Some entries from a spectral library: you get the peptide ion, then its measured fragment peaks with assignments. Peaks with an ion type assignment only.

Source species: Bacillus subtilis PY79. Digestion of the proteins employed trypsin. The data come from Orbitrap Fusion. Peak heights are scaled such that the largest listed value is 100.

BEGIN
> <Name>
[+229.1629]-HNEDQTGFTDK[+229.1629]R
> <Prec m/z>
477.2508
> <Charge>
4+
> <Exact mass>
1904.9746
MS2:
mass=532.378;height=100 y2 / mass=367.230;height=61 b1 / mass=230.170;height=48 tag ion / mass=481.273;height=45 b2 / mass=725.344;height=39 b4 / mass=1053.592;height=38 y7
mass=1164.625;height=36 y8-NH3 / mass=339.235;height=35 a1 / mass=610.316;height=22 b3 / mass=582.322;height=17 a3 / mass=175.119;height=14 y1 / mass=1181.649;height=14 y8
mass=708.320;height=13 b4-NH3 / mass=1296.677;height=12 y9 / mass=120.081;height=12 imm. F / mass=110.071;height=10 imm. H / mass=593.292;height=10 b3-NH3 / mass=895.521;height=9 y5
mass=731.427;height=7 y4-NH3 / mass=453.278;height=7 a2
END
Probability correct: 99%

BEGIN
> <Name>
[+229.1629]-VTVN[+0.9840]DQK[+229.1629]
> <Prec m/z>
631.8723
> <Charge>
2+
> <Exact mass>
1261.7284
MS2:
mass=230.171;height=100 tag ion / mass=376.277;height=35 y1 / mass=504.337;height=32 y2 / mass=619.366;height=24 y3 / mass=734.394;height=23 y4 / mass=644.386;height=23 b4
mass=934.513;height=19 y6 / mass=329.240;height=18 b1 / mass=430.288;height=17 b2 / mass=759.415;height=16 b5 / mass=301.245;height=15 a1 / mass=529.358;height=10 b3
mass=487.310;height=7 y2-NH3 / mass=833.465;height=7 y5 / mass=887.484;height=4 b6 / mass=623.371;height=4 precursor-NH3²⁺
END
Probability correct: 99%

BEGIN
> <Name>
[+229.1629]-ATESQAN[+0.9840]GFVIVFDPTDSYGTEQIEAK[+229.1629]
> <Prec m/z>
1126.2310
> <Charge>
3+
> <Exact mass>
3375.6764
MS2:
mass=989.477;height=100 b8 / mass=230.170;height=89 tag ion / mass=1136.544;height=75 b9 / mass=376.276;height=73 y1 / mass=746.391;height=64 b5 / mass=817.426;height=61 b6
mass=120.081;height=50 imm. F / mass=932.453;height=50 b7 / mass=576.357;height=45 y3 / mass=1235.615;height=42 b10 / mass=447.314;height=39 y2 / mass=1104.616;height=31 y8
mass=531.298;height=24 b3 / mass=301.208;height=24 b1 / mass=689.440;height=22 y4 / mass=1108.545;height=19 a9 / mass=136.076;height=17 imm. Y / mass=618.331;height=14 b4
mass=314.135;height=13 internal DPT / mass=213.087;height=13 internal DP / mass=273.212;height=13 a1 / mass=946.539;height=12 y6 / mass=817.499;height=11 y5
END
Probability correct: 99%

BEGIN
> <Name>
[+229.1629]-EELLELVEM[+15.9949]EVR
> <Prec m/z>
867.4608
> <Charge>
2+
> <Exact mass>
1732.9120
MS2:
mass=835.467;height=100 precursor-CH4SO²⁺ / mass=843.469;height=72 b5 / mass=956.550;height=42 b6 / mass=488.257;height=33 b2 / mass=274.188;height=27 y2 / mass=230.171;height=27 tag ion
mass=601.342;height=27 b3 / mass=714.426;height=25 b4 / mass=1055.622;height=20 b7 / mass=175.119;height=19 y1 / mass=359.214;height=18 b1 / mass=1182.675;height=17 y10-CH4SO
mass=1311.719;height=17 y11-CH4SO / mass=1184.665;height=17 b8 / mass=1069.592;height=16 y9-CH4SO / mass=827.466;height=16 y7-CH4SO / mass=486.269;height=15 y4-CH4SO / mass=331.219;height=10 a1
mass=460.262;height=9 a2 / mass=815.474;height=7 a5 / mass=573.347;height=7 a3 / mass=257.162;height=7 y2-NH3 / mass=1267.704;height=5 b9-CH4SO / mass=158.093;height=5 y1-NH3
END
Probability correct: 99%